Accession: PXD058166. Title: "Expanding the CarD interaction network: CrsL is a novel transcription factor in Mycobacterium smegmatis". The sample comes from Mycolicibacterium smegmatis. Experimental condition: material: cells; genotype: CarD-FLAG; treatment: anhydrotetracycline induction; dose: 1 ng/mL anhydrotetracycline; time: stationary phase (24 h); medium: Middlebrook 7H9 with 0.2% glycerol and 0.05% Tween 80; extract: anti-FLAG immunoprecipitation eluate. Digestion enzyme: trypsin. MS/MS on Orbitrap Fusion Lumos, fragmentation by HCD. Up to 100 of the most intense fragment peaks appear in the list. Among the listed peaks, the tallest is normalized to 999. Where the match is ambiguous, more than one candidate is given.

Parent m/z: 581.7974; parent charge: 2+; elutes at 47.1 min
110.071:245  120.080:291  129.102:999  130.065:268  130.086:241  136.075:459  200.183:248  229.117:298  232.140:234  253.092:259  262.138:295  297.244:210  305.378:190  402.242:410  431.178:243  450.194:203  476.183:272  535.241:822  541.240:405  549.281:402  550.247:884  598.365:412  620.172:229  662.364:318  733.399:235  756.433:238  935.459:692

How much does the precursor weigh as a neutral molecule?
Taking the proton mass 1.00728 off the m/z and then multiplying by 2 gives 1161.580 Da.

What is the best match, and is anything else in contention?
GGIDSALM(+15.99)GLGR
Estimated probability: 0.99

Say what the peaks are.
y2 (232.14), y4 (402.24), y5 (549.28), y6 (662.36), y7 (733.40), y9 (935.46), y6-CH4SO (598.37), y8-CH4SO (756.43)